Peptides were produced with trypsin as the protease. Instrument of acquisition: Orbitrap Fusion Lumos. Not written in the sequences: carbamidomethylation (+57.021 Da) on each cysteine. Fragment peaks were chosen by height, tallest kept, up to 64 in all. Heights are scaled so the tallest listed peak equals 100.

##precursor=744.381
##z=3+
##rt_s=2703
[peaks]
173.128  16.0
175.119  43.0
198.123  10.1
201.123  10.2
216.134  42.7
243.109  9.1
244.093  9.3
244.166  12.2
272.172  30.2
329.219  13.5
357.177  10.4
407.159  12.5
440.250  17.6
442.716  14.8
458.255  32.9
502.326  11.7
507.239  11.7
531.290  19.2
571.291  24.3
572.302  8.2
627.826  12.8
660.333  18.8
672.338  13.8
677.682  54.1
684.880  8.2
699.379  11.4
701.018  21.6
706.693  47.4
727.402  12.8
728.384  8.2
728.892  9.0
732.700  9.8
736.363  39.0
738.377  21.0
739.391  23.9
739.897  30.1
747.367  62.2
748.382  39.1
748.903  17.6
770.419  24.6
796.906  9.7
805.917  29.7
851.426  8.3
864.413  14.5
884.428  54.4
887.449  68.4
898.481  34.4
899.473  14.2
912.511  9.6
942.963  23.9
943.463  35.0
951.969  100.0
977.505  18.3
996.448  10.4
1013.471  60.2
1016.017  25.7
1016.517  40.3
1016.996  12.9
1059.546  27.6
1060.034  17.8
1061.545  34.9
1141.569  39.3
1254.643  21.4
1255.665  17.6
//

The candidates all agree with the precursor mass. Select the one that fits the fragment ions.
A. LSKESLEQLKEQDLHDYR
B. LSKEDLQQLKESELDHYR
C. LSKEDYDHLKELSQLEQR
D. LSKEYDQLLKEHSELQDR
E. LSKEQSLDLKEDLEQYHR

Pick D, LSKEYDQLLKEHSELQDR. Matches among the b and y ions: 8 for A, 8 for B, 10 for C, 23 for D and 8 for E.

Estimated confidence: high
Ions assigned: 173.13 a2+, 175.12 y1+, 198.12 int(SK-H2O), 201.12 b2+, 216.13 int(SK), 244.09 int(DQ), 329.22 b3+, 357.18 int(DQL), 407.16 int(YDQ), 440.25 b4-H2O+, 442.72 y7++, 458.26 b4+, 507.24 y8++, 531.29 y4+, 571.29 y9++, 627.83 y10++, 660.33 y5+, 677.68 y16+++, 706.69 y17+++, 736.36 b6+, 738.38 prec-H2O+++, 739.39 y12-H2O++, 739.90 y12-NH3++, 747.37 y6+, 796.91 y13-H2O++, 805.92 y13++, 864.41 b7+, 884.43 y7+, 887.45 y14++, 898.48 b15-H2O++, 942.96 y15-H2O++, 943.46 y15-NH3++, 951.97 y15++, 977.51 b8+, 996.45 y8-NH3+, 1013.47 y8+, 1016.02 y16++, 1016.52 y16++ M+1, 1059.55 y17++, 1141.57 y9+, 1254.64 y10+